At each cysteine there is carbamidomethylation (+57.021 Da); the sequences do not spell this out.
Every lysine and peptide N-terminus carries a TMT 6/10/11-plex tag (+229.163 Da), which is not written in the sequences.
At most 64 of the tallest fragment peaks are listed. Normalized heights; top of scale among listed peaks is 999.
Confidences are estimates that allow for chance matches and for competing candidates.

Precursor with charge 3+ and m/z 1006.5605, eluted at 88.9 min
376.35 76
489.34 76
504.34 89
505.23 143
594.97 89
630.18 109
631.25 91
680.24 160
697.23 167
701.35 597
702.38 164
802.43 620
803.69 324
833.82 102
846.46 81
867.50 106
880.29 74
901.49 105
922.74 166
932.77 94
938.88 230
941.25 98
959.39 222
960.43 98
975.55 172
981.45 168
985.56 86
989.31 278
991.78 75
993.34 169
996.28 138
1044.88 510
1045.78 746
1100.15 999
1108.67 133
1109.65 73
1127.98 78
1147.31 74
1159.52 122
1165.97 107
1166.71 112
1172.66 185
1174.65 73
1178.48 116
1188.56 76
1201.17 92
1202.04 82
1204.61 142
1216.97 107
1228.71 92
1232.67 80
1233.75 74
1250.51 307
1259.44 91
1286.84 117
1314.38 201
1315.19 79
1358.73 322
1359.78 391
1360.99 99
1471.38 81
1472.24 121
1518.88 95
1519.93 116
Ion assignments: 376.35 -> y1 +K; 489.34 -> y2 +L; 701.35 -> y4 +PD; 802.43 -> y5 +T; 901.49 -> y6 +V; 1174.65 -> y9 +TAT; 880.29 -> y14(2+); 867.50 -> b7; 1188.56 -> b10 +SAY; 594.97 -> b10(2+); 1358.73 -> b12 +AV; 680.24 -> b12(2+); 1518.88 -> b13 +C; 922.74 -> b16(2+) +PDI; 1108.67 -> b20(2+); 1159.52 -> b21(2+) +T; 985.56 -> y7-17; 702.38 -> y4 13C
Shortlist: {"APGSLVISAYAVCPDITATVTPDLK": "near certain, 99%"}
Mods: only the fixed ones
Formula: C130[13C]8H227N29[15N]2O41S
Calculated monoisotopic mass: 3016.6561 Da
Error: +1.2 ppm
Intensity explained: 28%
Backbone bonds with an ion: 11 of 24
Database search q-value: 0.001
Protein: Phosphoribosylformylglycinamidine synthase (PFAS, O15067)
Neutral mass: 3016.660 Da
Residues the ladder does not order: A1-I7, S8-Y10, P14-I16, T17-T19, P22-D23

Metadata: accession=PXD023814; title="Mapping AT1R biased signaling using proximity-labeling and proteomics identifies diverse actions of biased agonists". Origin (species): Homo sapiens. Sample conditions: material: cells (streptavidin-enriched proximity-labeled proteins); genotype: doxycycline-inducible AT1R-APEX overexpression; extract: biotin-streptavidin enrichment; method: TMT multiplexed labeling, Orbitrap. Protein digestion was performed with trypsin. For these spectra the fragmentation method was CID. The fragment scans are low resolution (about ±0.5 m/z).